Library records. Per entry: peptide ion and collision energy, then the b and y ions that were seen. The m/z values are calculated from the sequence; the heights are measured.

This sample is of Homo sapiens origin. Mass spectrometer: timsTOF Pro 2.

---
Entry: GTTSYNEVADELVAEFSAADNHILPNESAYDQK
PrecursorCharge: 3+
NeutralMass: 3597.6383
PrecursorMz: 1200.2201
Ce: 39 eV
mz_array: [275.171, 624.262, 753.305, 852.373, 1110.514, 1161.511, 1274.596, 1374.143, 1379.633, 1488.199, 1523.699, 1670.268]
intensity_array: [1.00, 0.71, 0.38, 0.37, 0.40, 0.19, 0.44, 0.57, 0.37, 0.15, 0.07, 0.52]
assignment: ["y(2)", "b(6)", "b(7)", "b(8)", "y(20)^2", "b(22)^2", "b(24)^2", "y(25)^2", "b(13)", "y(27)^2", "b(29)^2", "y(30)^2"]

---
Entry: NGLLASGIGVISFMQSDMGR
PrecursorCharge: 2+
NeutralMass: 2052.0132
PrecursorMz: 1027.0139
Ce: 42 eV
mz_array: [232.140, 285.156, 398.240, 469.277, 478.208, 556.309, 613.330, 726.414, 783.436, 824.339, 882.504, 971.407, 995.588, 1058.439, 1171.523, 1270.592, 1327.613, 1360.729, 1440.697, 1497.719, 1655.788]
intensity_array: [0.13, 0.43, 0.62, 0.45, 0.28, 0.40, 0.29, 0.44, 0.23, 1.00, 0.25, 0.54, 0.24, 0.26, 0.37, 0.17, 0.66, 0.52, 0.34, 0.28, 0.08]
assignment: ["y(2)", "b(3)", "b(4)", "b(5)", "y(4)", "b(6)", "b(7)", "b(8)", "b(9)", "y(7)", "b(10)", "y(8)", "b(11)", "y(9)", "y(10)", "y(11)", "y(12)", "b(14)", "y(13)", "y(14)", "y(16)"]

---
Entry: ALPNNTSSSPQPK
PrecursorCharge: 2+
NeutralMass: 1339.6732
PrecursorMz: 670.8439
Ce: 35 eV
mz_array: [372.224, 469.277, 556.309, 643.341, 730.373, 831.421, 945.464, 1059.506, 1156.559]
intensity_array: [0.93, 0.38, 0.48, 1.00, 0.95, 0.56, 0.59, 0.36, 0.49]
assignment: ["y(3)", "y(4)", "y(5)", "y(6)", "y(7)", "y(8)", "y(9)", "y(10)", "y(11)"]

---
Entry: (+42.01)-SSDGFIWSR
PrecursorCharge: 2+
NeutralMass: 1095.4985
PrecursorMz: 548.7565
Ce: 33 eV
mz_array: [262.151, 561.314, 765.404, 880.431, 967.463]
intensity_array: [0.44, 0.46, 1.00, 0.32, 0.13]
assignment: ["y(2)", "y(4)", "y(6)", "y(7)", "y(8)"]

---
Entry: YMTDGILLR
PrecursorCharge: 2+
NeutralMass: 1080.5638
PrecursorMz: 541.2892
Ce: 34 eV
mz_array: [288.203, 401.287, 514.371, 571.393, 686.420, 787.467, 918.508]
intensity_array: [0.39, 0.20, 0.66, 0.44, 0.61, 1.00, 0.34]
assignment: ["y(2)", "y(3)", "y(4)", "y(5)", "y(6)", "y(7)", "y(8)"]

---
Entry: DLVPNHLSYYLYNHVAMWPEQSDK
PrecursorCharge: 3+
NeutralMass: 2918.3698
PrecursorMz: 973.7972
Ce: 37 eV
mz_array: [328.187, 606.273, 664.309, 703.326, 865.420, 889.405, 950.473, 1015.993, 1020.445, 1091.483, 1109.033, 1122.525, 1190.551, 1296.602, 1327.610, 1329.626, 1441.653]
intensity_array: [0.27, 0.35, 0.49, 0.53, 0.42, 0.16, 0.27, 0.42, 0.08, 0.36, 0.60, 0.29, 1.00, 0.15, 0.32, 0.27, 0.43]
assignment: ["b(3)", "y(5)", "y(11)^2", "y(6)", "b(14)^2", "y(7)", "b(16)^2", "b(17)^2", "y(8)", "y(9)", "b(18)^2", "y(18)^2", "y(10)", "y(21)^2", "y(11)", "b(22)^2", "y(12)"]

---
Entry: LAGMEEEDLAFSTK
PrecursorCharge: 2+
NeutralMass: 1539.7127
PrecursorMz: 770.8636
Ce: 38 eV
mz_array: [248.160, 482.261, 502.233, 631.276, 781.409, 910.452, 1039.494, 1168.537]
intensity_array: [0.79, 1.00, 0.71, 0.13, 0.43, 0.47, 0.49, 0.64]
assignment: ["y(2)", "y(4)", "b(5)", "b(6)", "y(7)", "y(8)", "y(9)", "y(10)"]

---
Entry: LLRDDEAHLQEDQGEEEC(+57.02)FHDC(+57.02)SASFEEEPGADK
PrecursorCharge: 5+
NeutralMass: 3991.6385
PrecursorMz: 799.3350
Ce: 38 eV
mz_array: [262.140, 307.169, 333.177, 390.198, 475.738, 487.251, 511.227, 532.280, 554.743, 596.309, 613.330, 616.294, 660.831, 718.344, 742.373, 745.336, 782.374, 810.884, 813.410, 874.379, 875.406, 939.927, 950.469, 1004.448, 1021.447, 1057.907, 1063.553, 1084.464, 1108.479, 1122.428, 1157.998, 1486.607, 1560.141]
intensity_array: [0.57, 0.47, 0.53, 0.32, 0.43, 1.00, 0.59, 0.43, 0.85, 0.84, 0.38, 0.63, 0.81, 0.62, 0.32, 1.00, 0.41, 0.33, 0.73, 0.69, 0.35, 0.76, 0.48, 0.60, 0.38, 0.48, 0.45, 0.75, 0.14, 0.22, 0.37, 0.44, 0.30]
assignment: ["y(2)", "b(5)^2", "y(3)", "y(4)", "b(8)^2", "y(5)", "y(9)^2", "b(9)^2", "y(10)^2", "b(10)^2", "b(5)", "y(6)", "b(11)^2", "b(12)^2", "b(6)", "y(7)", "b(13)^2", "b(14)^2", "b(7)", "y(8)", "b(15)^2", "b(16)^2", "b(8)", "b(17)^2", "y(9)", "y(18)^2", "b(9)", "b(18)^2", "y(10)", "y(19)^2", "b(19)^2", "b(25)^2", "b(26)^2"]

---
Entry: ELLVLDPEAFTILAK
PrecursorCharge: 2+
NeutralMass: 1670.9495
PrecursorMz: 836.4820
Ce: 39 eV
mz_array: [356.218, 444.318, 455.286, 545.366, 683.397, 989.567, 1104.594, 1217.678, 1316.746]
intensity_array: [1.00, 0.66, 0.60, 0.48, 0.33, 0.66, 0.72, 0.25, 0.49]
assignment: ["b(3)", "y(4)", "b(4)", "y(5)", "b(6)", "y(9)", "y(10)", "y(11)", "y(12)"]

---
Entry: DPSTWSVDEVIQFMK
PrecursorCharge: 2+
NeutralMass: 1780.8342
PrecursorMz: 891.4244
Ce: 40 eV
mz_array: [278.153, 300.119, 401.167, 425.222, 553.280, 587.246, 666.364, 674.278, 773.346, 888.373, 894.475, 1009.502, 1017.416, 1108.571, 1116.484, 1195.603, 1357.627, 1381.682]
intensity_array: [0.44, 0.77, 0.26, 0.56, 0.34, 0.48, 0.53, 1.00, 0.59, 0.17, 0.39, 0.34, 0.39, 0.32, 0.37, 0.43, 0.34, 0.28]
assignment: ["y(2)", "b(3)", "b(4)", "y(3)", "y(4)", "b(5)", "y(5)", "b(6)", "b(7)", "b(8)", "y(7)", "y(8)", "b(9)", "y(9)", "b(10)", "y(10)", "b(12)", "y(11)"]

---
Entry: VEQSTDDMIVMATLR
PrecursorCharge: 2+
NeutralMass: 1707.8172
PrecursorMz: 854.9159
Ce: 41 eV
mz_array: [229.118, 460.288, 591.328, 660.284, 690.397, 775.310, 803.481, 906.351, 934.521, 1164.575]
intensity_array: [1.00, 0.54, 0.56, 0.65, 0.69, 0.41, 0.12, 0.86, 0.56, 0.41]
assignment: ["b(2)", "y(4)", "y(5)", "b(6)", "y(6)", "b(7)", "y(7)", "b(8)", "y(8)", "y(10)"]

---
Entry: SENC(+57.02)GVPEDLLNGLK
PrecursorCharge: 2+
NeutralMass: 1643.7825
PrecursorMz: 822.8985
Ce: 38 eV
mz_array: [217.082, 331.125, 431.261, 491.155, 544.345, 548.177, 647.245, 657.429, 744.298, 772.456, 901.499, 998.552, 1097.620, 1154.642, 1214.536, 1314.672]
intensity_array: [0.68, 0.62, 0.45, 0.18, 0.25, 1.00, 0.64, 0.32, 0.31, 0.53, 0.33, 0.85, 0.17, 0.82, 0.07, 0.29]
assignment: ["b(2)", "b(3)", "y(4)", "b(4)", "y(5)", "b(5)", "b(6)", "y(6)", "b(7)", "y(7)", "y(8)", "y(9)", "y(10)", "y(11)", "b(11)", "y(12)"]

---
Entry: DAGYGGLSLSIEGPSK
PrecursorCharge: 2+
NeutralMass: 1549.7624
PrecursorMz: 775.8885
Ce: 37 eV
mz_array: [244.093, 331.198, 388.219, 407.156, 464.178, 517.262, 521.199, 630.346, 634.283, 717.378, 721.315, 830.462, 834.399, 917.494, 921.431, 1030.578, 1034.515, 1087.599, 1144.621, 1163.558, 1220.579, 1307.684, 1364.706]
intensity_array: [0.35, 0.29, 0.60, 0.31, 0.15, 0.37, 0.21, 0.40, 0.39, 0.51, 0.21, 0.70, 0.19, 1.00, 0.19, 0.20, 0.11, 0.37, 0.50, 0.13, 0.18, 0.09, 0.15]
assignment: ["b(3)", "y(3)", "y(4)", "b(4)", "b(5)", "y(5)", "b(6)", "y(6)", "b(7)", "y(7)", "b(8)", "y(8)", "b(9)", "y(9)", "b(10)", "y(10)", "b(11)", "y(11)", "y(12)", "b(12)", "b(13)", "y(13)", "y(14)"]

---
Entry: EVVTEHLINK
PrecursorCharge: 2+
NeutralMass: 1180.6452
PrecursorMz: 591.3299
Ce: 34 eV
mz_array: [261.156, 374.240, 487.324, 558.277, 624.383, 695.336, 753.425, 808.420, 854.473, 953.541]
intensity_array: [0.43, 0.50, 0.72, 0.36, 0.58, 0.26, 0.28, 1.00, 0.81, 0.77]
assignment: ["y(2)", "y(3)", "y(4)", "b(5)", "y(5)", "b(6)", "y(6)", "b(7)", "y(7)", "y(8)"]